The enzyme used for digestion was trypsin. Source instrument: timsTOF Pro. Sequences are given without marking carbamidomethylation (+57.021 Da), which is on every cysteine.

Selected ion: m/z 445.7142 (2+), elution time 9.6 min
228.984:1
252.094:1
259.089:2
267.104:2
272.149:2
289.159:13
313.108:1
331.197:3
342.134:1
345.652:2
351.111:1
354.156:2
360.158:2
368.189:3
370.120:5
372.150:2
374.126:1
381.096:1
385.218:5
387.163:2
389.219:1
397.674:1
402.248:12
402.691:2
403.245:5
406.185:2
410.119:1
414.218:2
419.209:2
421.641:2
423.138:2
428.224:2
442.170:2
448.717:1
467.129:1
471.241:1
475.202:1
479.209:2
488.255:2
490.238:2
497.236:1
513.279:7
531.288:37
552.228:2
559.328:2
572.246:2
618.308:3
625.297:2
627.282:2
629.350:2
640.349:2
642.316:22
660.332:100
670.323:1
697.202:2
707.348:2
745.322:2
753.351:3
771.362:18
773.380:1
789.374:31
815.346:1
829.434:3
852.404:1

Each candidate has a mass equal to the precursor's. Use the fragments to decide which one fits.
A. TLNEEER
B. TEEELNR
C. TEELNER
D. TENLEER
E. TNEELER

TEEELNR, option B.

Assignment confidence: 99%
What each peak is: y2 = 289.159, y3-NH3 = 385.218, y3 = 402.248, y4-H2O = 513.279, y4 = 531.288, y5-H2O = 642.316, y5 = 660.332, y6-H2O = 771.362, y6 = 789.374